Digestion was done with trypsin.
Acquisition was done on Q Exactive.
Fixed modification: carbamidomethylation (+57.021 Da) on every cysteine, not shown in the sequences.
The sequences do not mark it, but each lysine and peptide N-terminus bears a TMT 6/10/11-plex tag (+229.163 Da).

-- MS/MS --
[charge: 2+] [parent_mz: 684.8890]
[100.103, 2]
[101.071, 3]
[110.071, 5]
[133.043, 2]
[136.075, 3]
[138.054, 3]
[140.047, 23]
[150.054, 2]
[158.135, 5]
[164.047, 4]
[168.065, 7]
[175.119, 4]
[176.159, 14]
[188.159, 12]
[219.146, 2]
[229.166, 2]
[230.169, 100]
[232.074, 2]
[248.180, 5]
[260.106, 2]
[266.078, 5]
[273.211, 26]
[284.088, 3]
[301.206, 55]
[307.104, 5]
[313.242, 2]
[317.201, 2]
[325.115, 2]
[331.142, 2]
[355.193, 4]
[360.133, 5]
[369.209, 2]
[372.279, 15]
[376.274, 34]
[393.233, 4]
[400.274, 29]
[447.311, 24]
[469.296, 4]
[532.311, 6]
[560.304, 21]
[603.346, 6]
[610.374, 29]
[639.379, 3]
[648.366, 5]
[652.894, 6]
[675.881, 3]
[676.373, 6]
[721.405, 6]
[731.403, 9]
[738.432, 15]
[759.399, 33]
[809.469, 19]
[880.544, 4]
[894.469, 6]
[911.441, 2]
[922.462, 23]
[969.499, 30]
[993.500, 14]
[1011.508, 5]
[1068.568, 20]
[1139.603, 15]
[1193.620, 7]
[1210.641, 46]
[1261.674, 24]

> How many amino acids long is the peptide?
8 residues long.

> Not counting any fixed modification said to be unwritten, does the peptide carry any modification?
None to report.

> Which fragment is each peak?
[(376.274, "y1 +K"), (447.311, "y2 +A"), (610.374, "y3 +Y"), (738.432, "y4 +Q"), (809.469, "y5 +A"), (969.499, "y6 +C"), (1068.568, "y7 +V"), (301.206, "b1 +A"), (400.274, "b2 +V"), (560.304, "b3 +C"), (759.399, "b5 +AQ"), (922.462, "b6 +Y"), (993.500, "b7 +A"), (721.405, "y4-NH3"), (273.211, "a1"), (372.279, "a2"), (532.311, "a3"), (731.403, "a5"), (894.469, "a6"), (675.881, "parent-H2O 2+"), (676.373, "parent-NH3 2+"), (232.074, "int. CA"), (260.106, "int. VC"), (331.142, "int. VCA"), (360.133, "int. CAQ"), (101.071, "immonium Q"), (133.043, "immonium C(cam)"), (136.075, "immonium Y"), (230.169, "cleaved tag")]

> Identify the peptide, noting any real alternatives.
AVCAQYAK
ID confidence: 99%
Alternative assignments: none

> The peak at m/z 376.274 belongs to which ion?
m/z 376.274: y1, the last residue (K), charge 1+.